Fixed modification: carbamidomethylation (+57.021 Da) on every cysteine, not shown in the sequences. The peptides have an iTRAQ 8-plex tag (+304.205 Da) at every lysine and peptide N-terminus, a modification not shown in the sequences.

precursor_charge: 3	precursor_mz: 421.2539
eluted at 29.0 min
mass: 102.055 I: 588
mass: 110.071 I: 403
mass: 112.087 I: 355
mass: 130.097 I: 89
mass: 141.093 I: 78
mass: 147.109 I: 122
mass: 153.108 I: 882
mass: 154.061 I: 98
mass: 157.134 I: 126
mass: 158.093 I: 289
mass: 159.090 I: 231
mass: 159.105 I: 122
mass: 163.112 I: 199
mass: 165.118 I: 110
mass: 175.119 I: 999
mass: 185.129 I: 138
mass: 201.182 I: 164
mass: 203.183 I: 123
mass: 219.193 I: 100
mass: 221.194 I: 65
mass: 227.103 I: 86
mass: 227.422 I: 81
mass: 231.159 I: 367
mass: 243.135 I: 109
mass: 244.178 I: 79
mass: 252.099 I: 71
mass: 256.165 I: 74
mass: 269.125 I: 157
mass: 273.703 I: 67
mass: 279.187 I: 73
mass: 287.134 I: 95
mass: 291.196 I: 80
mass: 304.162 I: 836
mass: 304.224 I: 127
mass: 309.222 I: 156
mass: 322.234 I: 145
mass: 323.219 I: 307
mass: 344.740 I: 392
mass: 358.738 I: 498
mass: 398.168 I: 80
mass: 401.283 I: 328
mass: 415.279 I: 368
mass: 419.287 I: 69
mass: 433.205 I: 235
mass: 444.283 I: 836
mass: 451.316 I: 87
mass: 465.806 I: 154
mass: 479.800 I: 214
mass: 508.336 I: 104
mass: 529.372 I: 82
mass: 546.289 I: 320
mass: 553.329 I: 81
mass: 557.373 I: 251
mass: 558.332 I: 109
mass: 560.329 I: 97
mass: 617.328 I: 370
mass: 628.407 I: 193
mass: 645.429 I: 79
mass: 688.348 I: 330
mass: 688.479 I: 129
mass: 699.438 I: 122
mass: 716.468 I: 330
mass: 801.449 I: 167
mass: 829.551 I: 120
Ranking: {"RLAALEER": "99%"}
Mods: only the fixed ones
Chemical formula: C47[13C]7H96N17[15N]O16
Monoisotopic mass: 1260.7457 Da
Explained intensity: 54%
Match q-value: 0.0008
Annotation:
mass: 102.055 I: 588 annotation: E immonium
mass: 110.071 I: 403 annotation: ?
mass: 112.087 I: 355 annotation: R-NH3 immonium
mass: 130.097 I: 89 annotation: ?
mass: 141.093 I: 78 annotation: ?
mass: 147.109 I: 122 annotation: ?
mass: 153.108 I: 882 annotation: ?
mass: 154.061 I: 98 annotation: ?
mass: 157.134 I: 126 annotation: LA-CO internal
mass: 158.093 I: 289 annotation: y1-NH3+
mass: 159.090 I: 231 annotation: ?
mass: 159.105 I: 122 annotation: ?
mass: 163.112 I: 199 annotation: ?
mass: 165.118 I: 110 annotation: ?
mass: 175.119 I: 999 annotation: y1+
mass: 185.129 I: 138 annotation: LA internal
mass: 201.182 I: 164 annotation: ?
mass: 203.183 I: 123 annotation: ?
mass: 219.193 I: 100 annotation: ?
mass: 221.194 I: 65 annotation: ?
mass: 227.103 I: 86 annotation: ?
mass: 227.422 I: 81 annotation: ?
mass: 231.159 I: 367 annotation: b1++
mass: 243.135 I: 109 annotation: LE internal
mass: 244.178 I: 79 annotation: ?
mass: 252.099 I: 71 annotation: ?
mass: 256.165 I: 74 annotation: LAA internal
mass: 269.125 I: 157 annotation: ?
mass: 273.703 I: 67 annotation: ?
mass: 279.187 I: 73 annotation: b2-NH3++
mass: 287.134 I: 95 annotation: y2-NH3+
mass: 291.196 I: 80 annotation: ?
mass: 304.162 I: 836 annotation: y2+
mass: 304.224 I: 127 annotation: ?
mass: 309.222 I: 156 annotation: ?
mass: 322.234 I: 145 annotation: ?
mass: 323.219 I: 307 annotation: b3++
mass: 344.740 I: 392 annotation: ?
mass: 358.738 I: 498 annotation: b4++
mass: 398.168 I: 80 annotation: ?
mass: 401.283 I: 328 annotation: ?
mass: 415.279 I: 368 annotation: b5++
mass: 419.287 I: 69 annotation: ?
mass: 433.205 I: 235 annotation: y3+
mass: 444.283 I: 836 annotation: ?
mass: 451.316 I: 87 annotation: ?
mass: 465.806 I: 154 annotation: ?
mass: 479.800 I: 214 annotation: b6++
mass: 508.336 I: 104 annotation: ?
mass: 529.372 I: 82 annotation: ?
mass: 546.289 I: 320 annotation: y4+
mass: 553.329 I: 81 annotation: ?
mass: 557.373 I: 251 annotation: b2-NH3+
mass: 558.332 I: 109 annotation: ?
mass: 560.329 I: 97 annotation: ?
mass: 617.328 I: 370 annotation: y5+
mass: 628.407 I: 193 annotation: b3-NH3+
mass: 645.429 I: 79 annotation: b3+
mass: 688.348 I: 330 annotation: ?
mass: 688.479 I: 129 annotation: a4+
mass: 699.438 I: 122 annotation: b4-NH3+
mass: 716.468 I: 330 annotation: b4+
mass: 801.449 I: 167 annotation: y7+
mass: 829.551 I: 120 annotation: b5+

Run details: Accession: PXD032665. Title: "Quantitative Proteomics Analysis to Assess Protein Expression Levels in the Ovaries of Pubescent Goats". Organism(s): Capra hircus. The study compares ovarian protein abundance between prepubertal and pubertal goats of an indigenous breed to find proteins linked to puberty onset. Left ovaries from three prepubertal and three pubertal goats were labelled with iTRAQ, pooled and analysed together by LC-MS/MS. Sample conditions: strain: Anhui white goat; material: ovary; itraq mix: prepubertal and pubertal ovaries. Protein digestion was performed with trypsin. Acquisition was done on Q Exactive HF.